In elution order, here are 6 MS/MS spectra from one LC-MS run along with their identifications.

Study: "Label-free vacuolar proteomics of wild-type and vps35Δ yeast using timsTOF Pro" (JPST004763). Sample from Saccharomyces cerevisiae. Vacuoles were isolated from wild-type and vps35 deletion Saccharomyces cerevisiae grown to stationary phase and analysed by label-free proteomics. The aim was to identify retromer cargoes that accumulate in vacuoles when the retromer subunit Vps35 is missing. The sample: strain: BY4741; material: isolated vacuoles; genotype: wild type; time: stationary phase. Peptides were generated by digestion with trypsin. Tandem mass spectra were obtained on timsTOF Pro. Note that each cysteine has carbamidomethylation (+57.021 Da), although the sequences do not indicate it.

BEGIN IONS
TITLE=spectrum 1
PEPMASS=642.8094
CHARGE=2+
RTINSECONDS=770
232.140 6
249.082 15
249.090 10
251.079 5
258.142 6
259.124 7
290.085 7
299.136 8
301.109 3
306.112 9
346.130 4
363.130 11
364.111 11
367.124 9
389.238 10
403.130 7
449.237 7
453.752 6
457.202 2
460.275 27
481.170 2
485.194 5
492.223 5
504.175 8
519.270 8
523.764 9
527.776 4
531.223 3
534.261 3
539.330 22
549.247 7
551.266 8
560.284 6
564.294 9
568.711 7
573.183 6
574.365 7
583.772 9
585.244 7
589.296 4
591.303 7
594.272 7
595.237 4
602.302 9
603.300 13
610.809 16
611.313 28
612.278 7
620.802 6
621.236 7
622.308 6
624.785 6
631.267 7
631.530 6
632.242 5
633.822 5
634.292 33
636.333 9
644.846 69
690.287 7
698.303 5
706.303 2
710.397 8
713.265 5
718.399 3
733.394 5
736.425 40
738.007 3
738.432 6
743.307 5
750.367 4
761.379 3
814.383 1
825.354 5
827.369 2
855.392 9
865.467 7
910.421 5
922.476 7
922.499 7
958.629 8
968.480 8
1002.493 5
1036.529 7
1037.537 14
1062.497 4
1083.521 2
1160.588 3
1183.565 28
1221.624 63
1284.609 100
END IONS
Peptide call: TM[Oxidation]NGEYIALEK (confidence 0.99)
Annotation:
m/z 249.090: b2
m/z 258.142: y2-H2O
m/z 299.136: b3-CH4SO
m/z 363.130: b3
m/z 389.238: y3
m/z 403.130: b4-NH3
m/z 460.275: y4
m/z 583.772: y10-NH3²⁺
m/z 610.809: p-CH4SO²⁺
m/z 634.292: p-NH3²⁺
m/z 736.425: y6
m/z 825.354: b7
m/z 865.467: y7
m/z 1036.529: y9
m/z 1183.565: y10
m/z 1284.609: p

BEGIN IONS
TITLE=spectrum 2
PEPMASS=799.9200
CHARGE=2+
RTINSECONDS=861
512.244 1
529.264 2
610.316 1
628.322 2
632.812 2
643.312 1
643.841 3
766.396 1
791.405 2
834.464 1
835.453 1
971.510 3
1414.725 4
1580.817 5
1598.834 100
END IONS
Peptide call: ALENTVHEVTTSIGK (confidence 0.90)
Annotation:
m/z 512.244: b5-NH3
m/z 529.264: b5
m/z 610.316: b6-H2O
m/z 628.322: b6
m/z 632.812: b12-H2O²⁺
m/z 791.405: p-NH3²⁺
m/z 834.464: y8
m/z 971.510: y9
m/z 1414.725: y13

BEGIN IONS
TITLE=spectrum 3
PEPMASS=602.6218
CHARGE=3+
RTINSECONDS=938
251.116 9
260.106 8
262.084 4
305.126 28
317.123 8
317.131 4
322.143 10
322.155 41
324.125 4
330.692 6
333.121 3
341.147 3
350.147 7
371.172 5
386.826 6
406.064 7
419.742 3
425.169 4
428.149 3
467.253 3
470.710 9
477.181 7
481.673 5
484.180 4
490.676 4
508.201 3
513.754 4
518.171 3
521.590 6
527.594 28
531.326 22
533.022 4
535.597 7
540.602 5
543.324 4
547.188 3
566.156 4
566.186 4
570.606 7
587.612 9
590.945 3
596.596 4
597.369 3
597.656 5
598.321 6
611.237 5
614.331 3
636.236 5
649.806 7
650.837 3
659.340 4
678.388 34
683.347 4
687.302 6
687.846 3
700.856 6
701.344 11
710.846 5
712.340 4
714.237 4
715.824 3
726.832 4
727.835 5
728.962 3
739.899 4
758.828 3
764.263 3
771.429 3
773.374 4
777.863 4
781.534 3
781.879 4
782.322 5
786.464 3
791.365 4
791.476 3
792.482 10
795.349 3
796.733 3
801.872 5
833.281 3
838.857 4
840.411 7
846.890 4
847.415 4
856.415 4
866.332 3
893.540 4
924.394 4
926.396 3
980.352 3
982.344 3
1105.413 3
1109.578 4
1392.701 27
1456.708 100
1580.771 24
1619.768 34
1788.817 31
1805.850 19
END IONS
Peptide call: WYGGM[Oxidation]STDTIFVERK (confidence 0.90)
Annotation:
m/z 262.084: int GGM[Oxidation]
m/z 322.155: a2
m/z 330.692: y5-H2O²⁺
m/z 350.147: b2
m/z 531.326: y4
m/z 598.321: y10²⁺
m/z 611.237: b5
m/z 678.388: y5
m/z 791.476: y6
m/z 801.872: y14-NH3²⁺
m/z 1392.701: y13-CH4SO
m/z 1456.708: y13
m/z 1619.768: y14
m/z 1805.850: p

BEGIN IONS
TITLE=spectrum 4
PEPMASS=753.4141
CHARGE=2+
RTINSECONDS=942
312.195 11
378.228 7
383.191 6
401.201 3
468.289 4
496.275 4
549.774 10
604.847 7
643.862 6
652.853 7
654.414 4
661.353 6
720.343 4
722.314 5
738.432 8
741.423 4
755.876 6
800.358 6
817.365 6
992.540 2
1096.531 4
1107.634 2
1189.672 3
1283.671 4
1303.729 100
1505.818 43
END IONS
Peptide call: TTPTLFENDVIKK (confidence 0.90)
Annotation:
m/z 383.191: b4-H2O
m/z 401.201: b4
m/z 496.275: b5-H2O
m/z 643.862: y11-NH3²⁺
m/z 661.353: b6
m/z 992.540: y8
m/z 1303.729: y11
m/z 1505.818: p

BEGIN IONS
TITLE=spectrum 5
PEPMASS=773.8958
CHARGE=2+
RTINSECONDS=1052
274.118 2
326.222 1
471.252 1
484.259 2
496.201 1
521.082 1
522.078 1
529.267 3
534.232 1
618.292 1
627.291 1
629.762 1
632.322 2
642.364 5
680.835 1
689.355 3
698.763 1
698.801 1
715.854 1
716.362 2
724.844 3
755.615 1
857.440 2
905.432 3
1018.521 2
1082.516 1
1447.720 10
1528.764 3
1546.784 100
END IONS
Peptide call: VPANFISEGLDQTR (confidence 0.90)
Annotation:
m/z 529.267: b5
m/z 642.364: b6
m/z 689.355: y6
m/z 715.854: y13-NH3²⁺
m/z 716.362: y13-NH3²⁺ iso1
m/z 905.432: y8
m/z 1018.521: y9
m/z 1447.720: y13
m/z 1546.784: p

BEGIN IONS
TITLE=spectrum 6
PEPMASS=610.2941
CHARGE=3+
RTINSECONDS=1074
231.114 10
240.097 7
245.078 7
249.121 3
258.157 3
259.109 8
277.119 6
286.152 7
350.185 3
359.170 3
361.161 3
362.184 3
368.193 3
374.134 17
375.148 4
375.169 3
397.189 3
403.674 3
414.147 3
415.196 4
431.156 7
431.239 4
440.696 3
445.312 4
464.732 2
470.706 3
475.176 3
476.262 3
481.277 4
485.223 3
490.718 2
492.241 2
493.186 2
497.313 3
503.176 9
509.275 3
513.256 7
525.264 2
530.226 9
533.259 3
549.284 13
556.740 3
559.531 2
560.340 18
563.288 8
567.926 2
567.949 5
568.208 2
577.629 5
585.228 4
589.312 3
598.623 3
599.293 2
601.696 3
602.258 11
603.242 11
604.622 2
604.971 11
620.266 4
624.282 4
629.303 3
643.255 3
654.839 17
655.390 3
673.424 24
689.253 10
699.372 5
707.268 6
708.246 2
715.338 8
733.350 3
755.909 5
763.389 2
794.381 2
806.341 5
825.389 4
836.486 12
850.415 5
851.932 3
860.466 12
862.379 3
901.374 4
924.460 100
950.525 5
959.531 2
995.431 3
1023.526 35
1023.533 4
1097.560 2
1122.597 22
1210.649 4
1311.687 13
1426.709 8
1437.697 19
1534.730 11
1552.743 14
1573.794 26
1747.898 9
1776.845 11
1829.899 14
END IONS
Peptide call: EFDEWVVPEHM[Oxidation]LGPK (confidence 0.90)
Annotation:
m/z 249.121: a2
m/z 259.109: b2-H2O
m/z 277.119: b2
m/z 374.134: b3-H2O
m/z 397.189: int EWV-H2O
m/z 414.147: int EHM[Oxidation]
m/z 415.196: int EWV
m/z 431.156: int DEW
m/z 503.176: b4-H2O
m/z 530.226: int DEWV
m/z 604.622: p-NH3³⁺
m/z 624.282: int PEHM[Oxidation]L
m/z 654.839: y11²⁺
m/z 689.253: b5-H2O
m/z 707.268: b5
m/z 806.341: b6
m/z 850.415: y14²⁺
m/z 860.466: y8-CH4SO
m/z 924.460: y8
m/z 959.531: y9-CH4SO
m/z 1023.533: y9
m/z 1122.597: y10
m/z 1437.697: y12
m/z 1534.730: y13-H2O
m/z 1552.743: y13